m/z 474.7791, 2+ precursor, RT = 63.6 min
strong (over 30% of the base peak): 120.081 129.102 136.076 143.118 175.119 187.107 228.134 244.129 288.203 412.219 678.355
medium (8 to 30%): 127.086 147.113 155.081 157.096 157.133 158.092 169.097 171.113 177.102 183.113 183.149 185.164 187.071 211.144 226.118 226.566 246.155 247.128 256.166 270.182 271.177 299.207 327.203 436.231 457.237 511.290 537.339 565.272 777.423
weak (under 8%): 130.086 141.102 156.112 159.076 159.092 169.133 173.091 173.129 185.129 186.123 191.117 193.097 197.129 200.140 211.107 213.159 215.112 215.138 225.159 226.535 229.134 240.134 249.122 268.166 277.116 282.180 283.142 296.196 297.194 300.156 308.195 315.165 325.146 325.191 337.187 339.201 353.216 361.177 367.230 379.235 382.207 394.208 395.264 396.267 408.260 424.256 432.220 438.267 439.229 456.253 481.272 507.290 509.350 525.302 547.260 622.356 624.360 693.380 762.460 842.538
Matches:
* VGVAPLPAGPA	99%
Mods: none; Calculated monoisotopic mass: 947.5440 Da; Precursor error: -0.4 ppm; Explained intensity: 34%; Cleavages seen: 8 of 10; Species: Fervidobacterium pennivorans; Termini: one end was not made by the enzyme; Order not fixed by the main ion series: V1-G2, P10-A11
Explained peaks: 187.107 [y2], 244.129 [y3], 315.165 [y4], 412.219 [y5], 525.302 [y6], 622.356 [y7], 157.096 [b2], 256.166 [b3], 327.203 [b4], 424.256 [b5], 537.339 [b6], 169.097 [y2-H2O], 226.118 [y3-H2O], 129.102 [a2], 299.207 [a4], 228.134 [int(GVA)], 268.166 [int(VAP)], 282.180 [int(APL)], 308.195 [int(PLP)], 339.201 [int(LPAG)], 379.235 [int(APLP)]

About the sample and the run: Sample species: Fervidobacterium pennivorans DSM 9078. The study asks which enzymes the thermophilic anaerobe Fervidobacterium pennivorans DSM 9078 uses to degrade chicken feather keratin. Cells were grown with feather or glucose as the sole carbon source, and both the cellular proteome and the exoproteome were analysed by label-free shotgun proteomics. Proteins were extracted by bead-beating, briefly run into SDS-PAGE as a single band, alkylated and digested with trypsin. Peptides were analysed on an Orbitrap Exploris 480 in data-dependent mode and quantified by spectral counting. Sample details: strain: DSM 9078; genome: CP003260. The peptides come from proteins digested with trypsin. The instrument used was Orbitrap Exploris 480.